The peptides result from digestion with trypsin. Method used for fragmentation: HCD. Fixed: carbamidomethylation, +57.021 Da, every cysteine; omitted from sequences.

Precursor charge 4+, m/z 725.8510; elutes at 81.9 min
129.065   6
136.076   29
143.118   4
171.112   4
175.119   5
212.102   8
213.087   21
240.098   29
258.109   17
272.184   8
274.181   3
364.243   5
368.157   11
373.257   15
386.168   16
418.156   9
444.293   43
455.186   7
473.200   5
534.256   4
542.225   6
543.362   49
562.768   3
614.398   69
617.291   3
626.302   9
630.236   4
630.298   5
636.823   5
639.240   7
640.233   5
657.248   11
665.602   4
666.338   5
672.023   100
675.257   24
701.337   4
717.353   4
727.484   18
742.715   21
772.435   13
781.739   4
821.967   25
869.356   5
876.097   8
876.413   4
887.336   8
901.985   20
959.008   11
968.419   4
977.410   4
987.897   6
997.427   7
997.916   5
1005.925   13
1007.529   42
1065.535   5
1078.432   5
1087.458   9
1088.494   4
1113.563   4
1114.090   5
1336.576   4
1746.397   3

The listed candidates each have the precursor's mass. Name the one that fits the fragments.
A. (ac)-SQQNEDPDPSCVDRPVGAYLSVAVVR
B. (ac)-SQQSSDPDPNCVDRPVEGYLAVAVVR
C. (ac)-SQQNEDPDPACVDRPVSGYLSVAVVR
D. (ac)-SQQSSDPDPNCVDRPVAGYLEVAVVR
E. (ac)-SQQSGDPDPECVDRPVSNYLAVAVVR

B
Matched b and y ions by option: 8 for A, 24 for B, 8 for C, 18 for D and 13 for E.

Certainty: firm
Interpreted peaks: immonium Y at 136.076; int AV-CO at 143.118; int AV at 171.112; y1 at 175.119; int PN at 212.102; int DP at 213.087; b2-H2O at 240.098; b2 at 258.109; y5 2+ at 272.184; y7 2+ at 364.243; b3-H2O at 368.157; y3 at 373.257; b3 at 386.168; int QSSD at 418.156; y4 at 444.293; b4-H2O at 455.186; b4 at 473.200; b5-H2O at 542.225; y5 at 543.362; y6 at 614.398; b6-H2O at 657.248; y18 3+ at 672.023; b6 at 675.257; y7 at 727.484; y20 3+ at 742.715; y14 2+ at 772.435; y15 2+ at 821.967; b8 at 887.336; y16 2+ at 901.985; y17 2+ at 959.008; b17-H2O 2+ at 968.419; b17 2+ at 977.410; b18 2+ at 1005.925; y18 2+ at 1007.529; b19 2+ at 1087.458; y20 2+ at 1113.563